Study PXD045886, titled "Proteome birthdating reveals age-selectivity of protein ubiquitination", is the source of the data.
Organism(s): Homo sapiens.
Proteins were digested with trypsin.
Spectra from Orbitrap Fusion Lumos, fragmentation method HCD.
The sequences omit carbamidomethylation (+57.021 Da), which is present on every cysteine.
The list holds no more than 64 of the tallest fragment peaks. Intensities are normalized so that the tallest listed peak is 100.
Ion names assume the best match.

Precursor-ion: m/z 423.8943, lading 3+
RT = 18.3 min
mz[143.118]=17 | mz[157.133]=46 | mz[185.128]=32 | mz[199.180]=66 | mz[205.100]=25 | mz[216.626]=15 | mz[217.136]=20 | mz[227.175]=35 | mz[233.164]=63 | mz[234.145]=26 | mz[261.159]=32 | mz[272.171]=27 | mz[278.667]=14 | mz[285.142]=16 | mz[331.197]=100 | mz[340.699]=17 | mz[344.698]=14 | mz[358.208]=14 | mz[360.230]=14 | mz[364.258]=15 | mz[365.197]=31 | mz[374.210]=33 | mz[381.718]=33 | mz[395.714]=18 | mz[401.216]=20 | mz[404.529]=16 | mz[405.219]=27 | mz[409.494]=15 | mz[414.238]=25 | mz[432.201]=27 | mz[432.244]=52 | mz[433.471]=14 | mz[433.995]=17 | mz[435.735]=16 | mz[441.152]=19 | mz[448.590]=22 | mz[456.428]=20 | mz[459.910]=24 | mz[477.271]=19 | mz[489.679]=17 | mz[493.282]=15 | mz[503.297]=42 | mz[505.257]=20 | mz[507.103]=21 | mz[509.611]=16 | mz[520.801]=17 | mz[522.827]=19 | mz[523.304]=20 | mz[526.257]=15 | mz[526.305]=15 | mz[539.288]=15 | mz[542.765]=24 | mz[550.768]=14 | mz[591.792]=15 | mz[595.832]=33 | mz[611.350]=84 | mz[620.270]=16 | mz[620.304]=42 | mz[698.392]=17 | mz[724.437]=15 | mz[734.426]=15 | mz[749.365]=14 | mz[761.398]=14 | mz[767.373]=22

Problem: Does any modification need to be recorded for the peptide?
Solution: Modified: yes (a diglycine remnant of ubiquitin on K3).

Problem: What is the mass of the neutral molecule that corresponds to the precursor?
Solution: It is 1268.661 Da, since (m/z − 1.00728) × 3 gives that value.

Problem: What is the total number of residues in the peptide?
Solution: Residue count: 10.

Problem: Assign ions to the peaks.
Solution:
234.145: y2+
331.197: y3+
432.244: y4+
216.626: y4++
620.304: y6+
767.373: y7+
505.257: y8++
261.159: b2+
503.297: b3+
414.238: y4-H2O+
749.365: y7-H2O+
233.164: a2+

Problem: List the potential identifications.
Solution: FLK[GG]FGMTPSK
Chance of being right: 0.99

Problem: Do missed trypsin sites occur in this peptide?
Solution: Zero.

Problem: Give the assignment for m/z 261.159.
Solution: m/z 261.159: b2+, the first 2 residues (FL), charge 1+.